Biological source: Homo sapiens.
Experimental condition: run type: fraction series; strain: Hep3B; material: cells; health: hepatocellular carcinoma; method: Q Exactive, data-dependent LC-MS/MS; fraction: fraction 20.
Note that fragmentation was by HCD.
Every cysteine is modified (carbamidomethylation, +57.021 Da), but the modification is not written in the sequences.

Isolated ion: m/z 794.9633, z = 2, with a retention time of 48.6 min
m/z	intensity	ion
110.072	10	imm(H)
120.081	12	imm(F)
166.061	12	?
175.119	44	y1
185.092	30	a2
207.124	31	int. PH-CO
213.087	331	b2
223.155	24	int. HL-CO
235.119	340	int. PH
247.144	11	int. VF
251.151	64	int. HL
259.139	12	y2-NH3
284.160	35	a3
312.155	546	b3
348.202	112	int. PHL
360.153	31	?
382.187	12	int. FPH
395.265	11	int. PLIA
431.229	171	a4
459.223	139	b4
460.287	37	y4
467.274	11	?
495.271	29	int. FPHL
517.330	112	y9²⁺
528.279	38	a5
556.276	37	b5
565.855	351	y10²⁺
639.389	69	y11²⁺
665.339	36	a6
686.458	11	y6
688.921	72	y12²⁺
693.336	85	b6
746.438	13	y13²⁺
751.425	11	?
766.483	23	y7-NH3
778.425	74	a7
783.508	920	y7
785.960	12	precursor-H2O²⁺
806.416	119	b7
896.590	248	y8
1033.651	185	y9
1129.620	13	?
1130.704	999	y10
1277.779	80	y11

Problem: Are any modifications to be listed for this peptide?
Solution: No, nothing to report.

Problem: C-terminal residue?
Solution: Arginine (R)

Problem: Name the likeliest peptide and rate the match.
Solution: PDVFPHLPLIAITR
Estimated probability: 99%

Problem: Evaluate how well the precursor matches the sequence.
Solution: The m/z calculates to 794.9641, so the error is -1.0 ppm.

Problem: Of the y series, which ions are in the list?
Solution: y1, y4, y6, y7, y8, y9, y10, y11, y12 and y13.

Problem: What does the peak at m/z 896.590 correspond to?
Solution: The peak at m/z 896.590 is the ion y8, which here means the last 8 residues (LPLIAITR), charge 1+.

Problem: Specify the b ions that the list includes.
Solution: b2, b3, b4, b5, b6 and b7.